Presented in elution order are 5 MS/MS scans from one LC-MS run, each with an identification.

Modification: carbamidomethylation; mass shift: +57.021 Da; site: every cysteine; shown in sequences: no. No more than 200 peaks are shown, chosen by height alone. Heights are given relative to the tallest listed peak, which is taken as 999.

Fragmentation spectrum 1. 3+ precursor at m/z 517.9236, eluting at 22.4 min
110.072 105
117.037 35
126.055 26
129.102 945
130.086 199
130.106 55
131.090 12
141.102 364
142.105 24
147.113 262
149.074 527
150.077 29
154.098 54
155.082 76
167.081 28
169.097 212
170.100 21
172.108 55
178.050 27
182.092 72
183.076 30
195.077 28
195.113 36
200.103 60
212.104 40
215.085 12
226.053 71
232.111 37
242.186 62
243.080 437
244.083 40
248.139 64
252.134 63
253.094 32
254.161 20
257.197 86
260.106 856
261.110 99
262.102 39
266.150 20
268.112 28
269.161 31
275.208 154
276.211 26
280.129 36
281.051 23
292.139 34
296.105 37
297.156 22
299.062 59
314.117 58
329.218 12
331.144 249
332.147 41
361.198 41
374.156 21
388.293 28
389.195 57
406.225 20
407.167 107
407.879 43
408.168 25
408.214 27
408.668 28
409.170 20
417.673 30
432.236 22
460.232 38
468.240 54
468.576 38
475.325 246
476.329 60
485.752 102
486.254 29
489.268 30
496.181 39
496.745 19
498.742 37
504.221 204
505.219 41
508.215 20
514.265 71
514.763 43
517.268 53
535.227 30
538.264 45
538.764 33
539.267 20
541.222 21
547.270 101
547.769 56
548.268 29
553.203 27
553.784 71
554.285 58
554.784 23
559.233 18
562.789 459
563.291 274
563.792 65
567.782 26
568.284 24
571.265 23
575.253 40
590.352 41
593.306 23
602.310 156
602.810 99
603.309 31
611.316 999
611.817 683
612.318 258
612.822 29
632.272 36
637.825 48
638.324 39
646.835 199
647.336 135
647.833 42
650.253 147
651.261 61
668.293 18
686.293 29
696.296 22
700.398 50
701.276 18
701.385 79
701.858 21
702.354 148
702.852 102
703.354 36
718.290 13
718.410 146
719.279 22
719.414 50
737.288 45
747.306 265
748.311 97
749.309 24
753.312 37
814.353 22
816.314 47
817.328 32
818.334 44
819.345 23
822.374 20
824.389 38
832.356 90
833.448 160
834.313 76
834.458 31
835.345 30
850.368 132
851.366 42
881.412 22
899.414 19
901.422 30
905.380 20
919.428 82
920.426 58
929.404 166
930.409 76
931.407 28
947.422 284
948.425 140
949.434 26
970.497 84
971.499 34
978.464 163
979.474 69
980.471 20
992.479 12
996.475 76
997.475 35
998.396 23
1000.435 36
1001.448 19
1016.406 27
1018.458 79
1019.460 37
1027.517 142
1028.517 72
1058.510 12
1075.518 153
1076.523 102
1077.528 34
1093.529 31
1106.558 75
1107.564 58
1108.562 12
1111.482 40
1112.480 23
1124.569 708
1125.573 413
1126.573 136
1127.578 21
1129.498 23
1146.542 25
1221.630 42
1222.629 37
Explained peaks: 147.113 y1, 275.208 y2, 388.293 y3, 475.325 y4, 590.352 y5, 718.410 y6, 970.497 y8, 485.752 y8 2+, 1027.517 y9, 514.265 y9 2+, 1124.569 y10, 562.789 y10 2+, 1221.630 y11, 611.316 y11 2+, 407.879 y11 3+, 646.835 y12 2+, 260.106 b2, 331.144 b3, 129.102 y1-H2O, 130.086 y1-NH3, 257.197 y2-H2O, 700.398 y6-H2O, 701.385 y6-NH3, 1106.558 y10-H2O, 553.784 y10-H2O 2+, 602.310 y11-H2O 2+, 637.825 y12-H2O 2+, 701.858 y13-H2O 2+, 702.354 y13-NH3 2+, 243.080 b2-NH3, 314.117 b3-NH3, 817.328 b8-NH3, 232.111 a2, 141.102 int AP-CO, 155.082 int PG, 169.097 int AP, 172.108 int QA-CO, 195.113 int PP, 200.103 int QA, 242.186 int LK, 252.134 int PPG, 253.094 int HD, 266.150 int APP, 292.139 int PGH, 297.156 int QAP, 329.218 int SLK, 389.195 int PPGH, 407.167 int PGHD, 496.181 int HDQD, 504.221 int PPGHD, 535.227 int PGHDQ, 650.253 int PGHDQD, 110.072 imm(H), 130.106 y1-H2O 13C, 131.090 y1-NH3 13C, 142.105 int AP-CO 13C, 170.100 int AP 13C, 244.083 b2-NH3 13C, 261.110 b2 13C, 276.211 y2 13C, 332.147 b3 13C, 408.168 int PGHD 13C, 408.214 y11 3+ 13C, 476.329 y4 13C, 486.254 y8 2+ 13C, 514.763 y9 2+ 13C, 554.285 y10-H2O 2+ 13C, 554.784 y10-H2O 2+ 13C2, 563.291 y10 2+ 13C, 563.792 y10 2+ 13C2, 602.810 y11-H2O 2+ 13C, 603.309 y11-H2O 2+ 13C2, 611.817 y11 2+ 13C, 612.318 y11 2+ 13C2, 612.822 y11 2+ 13C3, 638.324 y12-H2O 2+ 13C, 647.336 y12 2+ 13C, 647.833 y12 2+ 13C2, 651.261 int PGHDQD 13C, 702.852 y13-NH3 2+ 13C, 703.354 y13-NH3 2+ 13C2, 719.414 y6 13C, 971.499 y8 13C, 1028.517 y9 13C, 1107.564 y10-H2O 13C, 1108.562 y10-H2O 13C2, 1125.573 y10 13C, 1126.573 y10 13C2, 1127.578 y10 13C3, 1222.629 y11 13C
Putative peptide: MQAPPGHDQDSLKK (confidence 99%)
Modified residues: none
Formula: C65H106N20O22S
Monoisotopic mass: 1550.7511 Da
Precursor error: -1.4 ppm
Residues the ladder does not order: M1-Q2, H7-D8

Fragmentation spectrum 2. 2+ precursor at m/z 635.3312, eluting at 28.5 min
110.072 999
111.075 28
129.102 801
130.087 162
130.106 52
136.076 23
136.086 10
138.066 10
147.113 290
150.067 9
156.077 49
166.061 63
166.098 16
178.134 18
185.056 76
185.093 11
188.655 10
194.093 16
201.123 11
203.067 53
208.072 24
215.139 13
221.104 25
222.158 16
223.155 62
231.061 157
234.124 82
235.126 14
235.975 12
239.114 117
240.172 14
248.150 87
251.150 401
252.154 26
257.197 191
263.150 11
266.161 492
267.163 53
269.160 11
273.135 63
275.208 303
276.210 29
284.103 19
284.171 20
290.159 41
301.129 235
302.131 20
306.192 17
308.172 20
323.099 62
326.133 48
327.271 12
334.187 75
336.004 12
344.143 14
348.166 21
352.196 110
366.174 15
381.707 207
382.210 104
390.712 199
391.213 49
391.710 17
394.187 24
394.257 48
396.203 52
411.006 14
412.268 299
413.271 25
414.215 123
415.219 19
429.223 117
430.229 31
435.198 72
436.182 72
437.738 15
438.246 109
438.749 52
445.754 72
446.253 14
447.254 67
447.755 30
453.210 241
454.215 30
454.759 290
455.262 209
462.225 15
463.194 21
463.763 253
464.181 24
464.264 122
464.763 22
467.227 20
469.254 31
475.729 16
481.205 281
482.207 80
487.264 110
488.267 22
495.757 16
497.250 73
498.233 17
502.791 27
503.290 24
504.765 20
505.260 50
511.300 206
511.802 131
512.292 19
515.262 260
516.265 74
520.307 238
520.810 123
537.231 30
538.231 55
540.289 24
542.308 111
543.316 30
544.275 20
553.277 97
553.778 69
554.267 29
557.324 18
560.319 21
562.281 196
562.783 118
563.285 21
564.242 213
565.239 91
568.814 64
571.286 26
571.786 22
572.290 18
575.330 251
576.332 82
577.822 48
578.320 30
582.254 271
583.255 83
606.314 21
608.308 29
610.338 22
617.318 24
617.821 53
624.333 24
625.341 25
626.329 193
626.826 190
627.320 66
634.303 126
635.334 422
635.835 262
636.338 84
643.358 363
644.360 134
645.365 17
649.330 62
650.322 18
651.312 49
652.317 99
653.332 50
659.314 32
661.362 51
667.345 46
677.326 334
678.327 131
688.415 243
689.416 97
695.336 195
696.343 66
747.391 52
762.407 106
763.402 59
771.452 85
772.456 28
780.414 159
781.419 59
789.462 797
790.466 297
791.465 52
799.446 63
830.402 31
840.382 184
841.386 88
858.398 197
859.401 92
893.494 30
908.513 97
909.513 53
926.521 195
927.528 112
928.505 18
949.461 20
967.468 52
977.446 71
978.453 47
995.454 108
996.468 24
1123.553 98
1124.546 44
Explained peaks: 147.113 y1, 275.208 y2, 412.268 y3, 575.330 y4, 688.415 y5, 789.462 y6, 926.521 y7, 463.763 y7 2+, 520.307 y8 2+, 577.822 y9 2+, 231.061 b2, 344.143 b3, 481.205 b4, 582.254 b5, 695.336 b6, 858.398 b7, 995.454 b8, 498.233 b8 2+, 1123.553 b9, 562.281 b9 2+, 129.102 y1-H2O, 130.087 y1-NH3, 257.197 y2-H2O, 394.257 y3-H2O, 557.324 y4-H2O, 771.452 y6-H2O, 908.513 y7-H2O, 454.759 y7-H2O 2+, 511.300 y8-H2O 2+, 568.814 y9-H2O 2+, 326.133 b3-H2O, 463.194 b4-H2O, 564.242 b5-H2O, 677.326 b6-H2O, 840.382 b7-H2O, 977.446 b8-H2O, 553.277 b9-H2O 2+, 203.067 a2, 453.210 a4, 667.345 a6, 830.402 a7, 967.468 a8, 626.329 prec-H2O 2+, 635.334 prec 2+, 215.139 int TL, 221.104 int HT-H2O, 223.155 int LH-CO, 239.114 int HT, 251.150 int LH, 266.161 int HK, 273.135 int YH-CO, 301.129 int YH, 334.187 int LHT-H2O, 352.196 int LHT, 366.174 int DLH, 414.215 int LYH, 429.223 int YHK, 467.227 int DLHT, 515.262 int HTLY, 542.308 int LYHK, 110.072 imm(H), 136.076 imm(Y), 111.075 imm(H) 13C, 130.106 y1-H2O 13C, 252.154 int LH 13C, 267.163 int HK 13C, 276.210 y2 13C, 302.131 int YH 13C, 413.271 y3 13C, 415.219 int LYH 13C, 430.229 int YHK 13C, 454.215 a4 13C, 455.262 y7-H2O 2+ 13C, 464.264 y7 2+ 13C, 464.763 y7 2+ 13C2, 482.207 b4 13C, 511.802 y8-H2O 2+ 13C, 516.265 int HTLY 13C, 520.810 y8 2+ 13C, 543.316 int LYHK 13C, 553.778 b9-H2O 2+ 13C, 562.783 b9 2+ 13C, 563.285 b9 2+ 13C2, 576.332 y4 13C, 578.320 y9 2+ 13C, 583.255 b5 13C, 626.826 prec-H2O 2+ 13C, 635.835 prec 2+ 13C, 636.338 prec 2+ 13C2, 678.327 b6-H2O 13C, 689.416 y5 13C, 696.343 b6 13C, 772.456 y6-H2O 13C, 790.466 y6 13C, 791.465 y6 13C2, 841.386 b7-H2O 13C, 859.401 b7 13C, 909.513 y7-H2O 13C, 927.528 y7 13C, 978.453 b8-H2O 13C
Putative peptide: DDLHTLYHKK (confidence 99%)
Modified residues: none
Formula: C57H88N16O17
Monoisotopic mass: 1268.6513 Da
Precursor error: -2.7 ppm
Residues the ladder does not order: none

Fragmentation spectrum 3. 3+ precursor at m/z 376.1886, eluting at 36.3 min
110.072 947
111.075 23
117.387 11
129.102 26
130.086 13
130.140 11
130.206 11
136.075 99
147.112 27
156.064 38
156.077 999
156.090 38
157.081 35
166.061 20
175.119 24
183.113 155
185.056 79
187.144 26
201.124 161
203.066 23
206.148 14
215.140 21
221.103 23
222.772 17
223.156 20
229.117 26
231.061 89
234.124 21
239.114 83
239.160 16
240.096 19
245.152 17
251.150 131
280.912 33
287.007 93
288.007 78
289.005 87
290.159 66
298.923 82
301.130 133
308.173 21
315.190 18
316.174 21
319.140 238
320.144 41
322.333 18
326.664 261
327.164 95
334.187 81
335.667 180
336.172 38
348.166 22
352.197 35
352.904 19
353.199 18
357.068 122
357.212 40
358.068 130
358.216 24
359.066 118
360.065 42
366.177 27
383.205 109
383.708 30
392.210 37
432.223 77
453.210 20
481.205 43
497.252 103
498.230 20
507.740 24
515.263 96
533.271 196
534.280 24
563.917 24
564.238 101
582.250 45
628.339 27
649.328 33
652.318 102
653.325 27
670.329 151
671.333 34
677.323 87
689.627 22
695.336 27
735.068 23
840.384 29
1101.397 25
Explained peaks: 156.077 y1, 319.140 y2, 432.223 y3, 533.271 y4, 670.329 y5, 335.667 y5 2+, 392.210 y6 2+, 229.117 b2, 695.336 b6, 348.166 b6 2+, 301.130 y2-H2O, 515.263 y4-H2O, 652.318 y5-H2O, 326.664 y5-H2O 2+, 383.205 y6-H2O 2+, 498.230 y8-H2O 2+, 677.323 b6-H2O, 201.124 a2, 187.144 int TL-CO, 203.066 int DD-CO, 215.140 int TL, 221.103 int HT-H2O, 223.156 int LH-CO, 231.061 int DD, 239.114 int HT, 251.150 int LH, 334.187 int LHT-H2O, 352.197 int LHT, 366.177 int DLH, 481.205 int DDLH, 110.072 imm(H), 136.075 imm(Y), 111.075 imm(H) 13C, 157.081 y1 13C, 320.144 y2 13C, 327.164 y5-H2O 2+ 13C, 336.172 y5 2+ 13C, 353.199 int LHT 13C, 383.708 y6-H2O 2+ 13C, 534.280 y4 13C, 653.325 y5-H2O 13C, 671.333 y5 13C
Putative peptide: LDDLHTLYH (confidence 99%)
Modified residues: none
Formula: C51H75N13O16
Monoisotopic mass: 1125.5455 Da
Precursor error: -1.3 ppm
Residues the ladder does not order: L1-D2

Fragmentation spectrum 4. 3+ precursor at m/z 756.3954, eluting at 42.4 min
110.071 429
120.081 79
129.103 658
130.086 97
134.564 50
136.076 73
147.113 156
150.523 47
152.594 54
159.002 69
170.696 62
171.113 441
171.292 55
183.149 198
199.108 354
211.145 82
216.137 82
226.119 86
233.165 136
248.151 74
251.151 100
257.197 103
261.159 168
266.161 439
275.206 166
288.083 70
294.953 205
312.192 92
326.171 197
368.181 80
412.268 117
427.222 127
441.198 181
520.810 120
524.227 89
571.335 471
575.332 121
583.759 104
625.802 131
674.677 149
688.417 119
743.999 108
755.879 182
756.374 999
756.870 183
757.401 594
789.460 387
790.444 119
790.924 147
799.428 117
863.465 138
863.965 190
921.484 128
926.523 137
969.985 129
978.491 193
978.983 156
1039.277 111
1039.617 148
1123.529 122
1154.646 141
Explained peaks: 147.113 y1, 275.206 y2, 412.268 y3, 575.332 y4, 688.417 y5, 789.460 y6, 926.523 y7, 1154.646 y9, 799.428 y13 2+, 863.465 y15 2+, 978.491 y17 2+, 199.108 b2, 312.192 b3, 427.222 b4, 129.103 y1-H2O, 130.086 y1-NH3, 257.197 y2-H2O, 790.444 y13-H2O 2+, 790.924 y13-NH3 2+, 969.985 y17-NH3 2+, 524.227 b5-H2O, 171.113 a2, 183.149 int PL-CO, 211.145 int PL, 216.137 int SK, 251.151 int LH, 266.161 int HK, 288.083 int DDG, 326.171 int PLD, 441.198 int PLDD, 110.071 imm(H), 136.076 imm(Y), 863.965 y15 2+ 13C
Putative peptide: TPLDDGASKLDDLHTLYHKK (confidence 99%)
Modified residues: none
Formula: C100H159N27O33
Monoisotopic mass: 2266.1594 Da
Precursor error: +2.2 ppm
Residues the ladder does not order: T1-P2, G6-A7, S8-D11, D12-L13

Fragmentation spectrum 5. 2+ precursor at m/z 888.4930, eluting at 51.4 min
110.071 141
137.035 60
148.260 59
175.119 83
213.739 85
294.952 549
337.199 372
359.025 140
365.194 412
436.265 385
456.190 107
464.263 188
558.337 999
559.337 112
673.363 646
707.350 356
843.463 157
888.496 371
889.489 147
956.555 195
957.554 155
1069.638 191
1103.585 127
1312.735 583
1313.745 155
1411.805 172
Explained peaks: 175.119 y1, 558.337 y5, 673.363 y6, 843.463 y8, 956.555 y9, 1069.638 y10, 1312.735 y13, 1411.805 y14, 365.194 b4, 464.263 b5, 707.350 b8, 337.199 a4, 436.265 a5, 888.496 prec 2+, 110.071 imm(H), 559.337 y5 13C, 957.554 y9 13C, 1313.745 y13 13C
Putative peptide: GGLHVGDAILAVN(+0.98)GVNLR (confidence 90%)
Modified residues: deamidation on N13
Formula: C77H130N24O24
Monoisotopic mass: 1774.9690 Da
Precursor error: +1.4 ppm
Residues the ladder does not order: G1-H4, G6-A8, A11-V12, G14-L17

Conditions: Origin (species): Homo sapiens. Precursors were fragmented using HCD.